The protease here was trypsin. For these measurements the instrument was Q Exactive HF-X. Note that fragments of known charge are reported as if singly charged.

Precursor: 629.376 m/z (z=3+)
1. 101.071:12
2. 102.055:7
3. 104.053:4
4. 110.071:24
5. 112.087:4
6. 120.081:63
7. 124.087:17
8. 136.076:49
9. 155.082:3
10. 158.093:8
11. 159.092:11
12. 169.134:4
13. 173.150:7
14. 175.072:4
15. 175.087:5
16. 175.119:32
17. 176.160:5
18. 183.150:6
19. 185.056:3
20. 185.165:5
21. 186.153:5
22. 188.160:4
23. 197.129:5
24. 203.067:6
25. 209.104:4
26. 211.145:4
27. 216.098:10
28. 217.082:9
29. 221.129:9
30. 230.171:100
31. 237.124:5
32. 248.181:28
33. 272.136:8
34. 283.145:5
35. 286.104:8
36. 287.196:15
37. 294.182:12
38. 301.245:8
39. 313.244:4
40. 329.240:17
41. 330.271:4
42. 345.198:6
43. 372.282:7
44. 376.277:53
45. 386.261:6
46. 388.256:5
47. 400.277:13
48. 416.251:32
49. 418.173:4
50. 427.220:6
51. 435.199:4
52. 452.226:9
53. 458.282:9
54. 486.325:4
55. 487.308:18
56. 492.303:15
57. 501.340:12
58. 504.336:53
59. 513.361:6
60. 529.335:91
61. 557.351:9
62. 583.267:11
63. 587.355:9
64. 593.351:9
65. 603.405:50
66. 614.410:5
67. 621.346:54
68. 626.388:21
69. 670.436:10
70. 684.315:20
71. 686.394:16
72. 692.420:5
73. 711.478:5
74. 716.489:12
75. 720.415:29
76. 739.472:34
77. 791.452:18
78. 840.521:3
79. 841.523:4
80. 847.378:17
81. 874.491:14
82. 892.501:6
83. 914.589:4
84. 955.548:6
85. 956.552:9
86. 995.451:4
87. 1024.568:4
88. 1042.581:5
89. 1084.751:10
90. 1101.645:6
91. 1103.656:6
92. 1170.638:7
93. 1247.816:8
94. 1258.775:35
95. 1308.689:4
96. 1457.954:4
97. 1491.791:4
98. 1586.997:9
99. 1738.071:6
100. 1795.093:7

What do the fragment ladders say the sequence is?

Precursor at m/z 629.376 and 3+, hence neutral mass 1885.106 Da.

Start at 19.018 (water plus a proton) and follow the y series from the C-terminus:
y1 376.277: +357.259 = K(+229.16)
y2 504.336: +128.059 = Q
y3 603.405: +99.069 = V
y4 716.489: +113.084 = L/I
Mass difference, last y ion to MH+: 1169.62 = a stretch of undetermined residues

b series | from N-terminus | start H+ (1.007):
b1 416.251: +415.244 = W with the terminal +229.16
b2 529.335: +113.084 = L/I
b3 626.388: +97.053 = P
b4 739.472: +113.084 = L/I
b5 840.521: +101.049 = T
b6 955.548: +115.027 = D
b7 1042.581: +87.033 = S
b8 1170.638: +128.057 = Q

The matched peptide reads [TMT6plex]-WLPLTDSQIVQK[TMT6plex] and has a calculated mass of 1885.108 Da. The ladders do not distinguish L from I.

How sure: very high, 99%
Peak identities:
230.171	cleaved tag
529.335	b(2)
504.336	y(2)
376.277	y(1)
603.405	y(3)
739.472	b(4)
416.251	b(1)
626.388	b(3)
487.308	y(2)-NH3
101.071	imm(Q)
716.489	y(4)
501.340	a(2)
159.092	imm(W)
1170.638	b(8)
427.220	internal-PLTD
955.548	b(6)
1042.581	b(7)
711.478	a(4)
388.256	a(1)
1024.568	b(7)-H2O
486.325	y(2)-H2O
840.521	b(5)